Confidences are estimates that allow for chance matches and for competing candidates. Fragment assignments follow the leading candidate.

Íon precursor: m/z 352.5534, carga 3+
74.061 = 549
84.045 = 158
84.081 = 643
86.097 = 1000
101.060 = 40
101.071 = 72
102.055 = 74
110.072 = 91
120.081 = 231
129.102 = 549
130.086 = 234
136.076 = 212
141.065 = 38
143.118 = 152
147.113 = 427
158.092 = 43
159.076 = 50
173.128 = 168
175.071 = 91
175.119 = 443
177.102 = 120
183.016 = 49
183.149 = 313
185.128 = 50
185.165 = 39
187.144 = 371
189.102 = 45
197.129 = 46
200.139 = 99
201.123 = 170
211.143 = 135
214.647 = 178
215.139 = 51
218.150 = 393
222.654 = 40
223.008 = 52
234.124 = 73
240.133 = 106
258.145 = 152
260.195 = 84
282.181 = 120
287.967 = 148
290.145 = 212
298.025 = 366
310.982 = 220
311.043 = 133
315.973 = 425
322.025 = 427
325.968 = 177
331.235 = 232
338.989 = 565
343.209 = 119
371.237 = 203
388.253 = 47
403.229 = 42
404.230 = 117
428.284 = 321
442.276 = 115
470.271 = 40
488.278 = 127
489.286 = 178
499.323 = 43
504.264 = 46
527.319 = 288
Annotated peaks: 147.113 [y_1 +K]; 74.061 [y_1++]; 218.150 [y_2 +A]; 331.235 [y_3 +I]; 428.284 [y_4 +P]; 214.647 [y_4++]; 258.145 [b_2 +KE]; 527.319 [b_5 +LGV]; 129.102 [y_1-H2O]; 130.086 [y_1-NH3]; 200.139 [y_2-H2O]; 201.123 [y_2-NH3]; 240.133 [b_2-H2O]; 499.323 [a_5]; 282.181 [internal-PIA]; 84.045 [immonium E-H2O]; 84.081 [immonium K-NH3]; 86.097 [immonium L/I]; 102.055 [immonium E]
Candidate: KELGVTPIAK
Confidence: 0.99
PTMs: none | Molecular formula: C48H86N12O14 | Bond coverage: 6 of 9 | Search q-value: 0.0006 | Order not fixed by the main ion series: K1-E2, L3-V5

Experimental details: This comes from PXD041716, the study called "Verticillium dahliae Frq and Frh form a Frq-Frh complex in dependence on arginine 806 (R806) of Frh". Species: Verticillium dahliae JR2. Sample conditions: strain: JR2; material: mycelium; medium: simulated xylem medium; time: 2 days; extract: GFP pull-down eluate. Digest: trypsin. Recorded on Q Exactive HF. The peak lists were processed by MaxQuant, which moves fragments of known charge to their 1+ m/z.